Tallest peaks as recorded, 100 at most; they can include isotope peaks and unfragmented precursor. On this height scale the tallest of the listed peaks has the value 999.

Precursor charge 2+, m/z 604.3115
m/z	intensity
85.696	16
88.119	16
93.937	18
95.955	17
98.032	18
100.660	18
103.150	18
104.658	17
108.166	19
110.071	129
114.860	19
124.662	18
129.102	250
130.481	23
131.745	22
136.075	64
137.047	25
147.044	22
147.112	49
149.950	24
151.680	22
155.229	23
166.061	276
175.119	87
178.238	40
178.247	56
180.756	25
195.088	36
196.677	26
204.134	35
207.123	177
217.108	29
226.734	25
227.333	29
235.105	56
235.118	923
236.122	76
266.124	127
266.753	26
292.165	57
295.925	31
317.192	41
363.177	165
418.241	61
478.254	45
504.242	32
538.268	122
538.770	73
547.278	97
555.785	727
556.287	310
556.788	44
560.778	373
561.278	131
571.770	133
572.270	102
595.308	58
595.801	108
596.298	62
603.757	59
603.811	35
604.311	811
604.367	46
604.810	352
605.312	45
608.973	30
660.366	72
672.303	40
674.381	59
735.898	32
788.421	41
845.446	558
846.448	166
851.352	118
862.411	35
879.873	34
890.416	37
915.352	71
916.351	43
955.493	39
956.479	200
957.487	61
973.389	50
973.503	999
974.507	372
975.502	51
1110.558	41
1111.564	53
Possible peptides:
  PHQGQIETAAR 99%
Modified residues: none
Precursor error: -1.7 ppm
Explained intensity: 70%
Backbone bonds with an ion: 9 of 10
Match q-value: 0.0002
Residues whose order the peaks leave open: none
Fragment annotation:
110.071 → imm H
175.119 → y1
207.123 → a2
217.108 → b2-H2O
235.118 → b2
236.122 → b2 M+1
266.124 → HQ internal
317.192 → y3
363.177 → b3
418.241 → y4
478.254 → y9-H2O++
547.278 → y5
555.785 → y10++
556.287 → y10++ M+1
556.788 → y10++ M+2
595.308 → parent-H2O++
595.801 → parent-NH3++
596.298 → parent-NH3++ M+1
604.311 → parent++
604.810 → parent++ M+1
605.312 → parent++ M+2
660.366 → y6
788.421 → y7
845.446 → y8
846.448 → y8 M+1
955.493 → y9-H2O
956.479 → y9-NH3
957.487 → y9-NH3 M+1
973.503 → y9
974.507 → y9 M+1
975.502 → y9 M+2
1110.558 → y10
1111.564 → y10 M+1

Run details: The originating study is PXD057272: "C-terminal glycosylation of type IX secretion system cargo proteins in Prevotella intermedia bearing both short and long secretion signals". The sample was sourced from Prevotella intermedia ATCC 25611 = DSM 20706. Recorded for this sample: strain: ATCC 25611; medium: brain-heart infusion and tryptic soy broth with hemin, vitamin K and cysteine; time: 24 h growth. Proteins were proteolysed with trypsin. Instrument: Orbitrap Fusion Lumos, HCD.